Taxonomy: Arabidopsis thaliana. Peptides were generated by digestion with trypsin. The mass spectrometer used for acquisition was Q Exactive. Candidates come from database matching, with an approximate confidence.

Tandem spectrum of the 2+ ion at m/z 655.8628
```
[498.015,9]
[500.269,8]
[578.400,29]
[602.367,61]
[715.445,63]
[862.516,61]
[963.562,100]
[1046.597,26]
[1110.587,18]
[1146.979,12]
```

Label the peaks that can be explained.
602.367 → y5
715.445 → y6
862.516 → y7
963.562 → y8
1046.597 → y9-CH4SO
1110.587 → y9

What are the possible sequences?
SLM(ox)TFLSNILR (0.99)

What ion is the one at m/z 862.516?
The ion at m/z 862.516 is y7, corresponding to the last 7 residues (FLSNILR), charge 1+.

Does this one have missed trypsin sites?
None.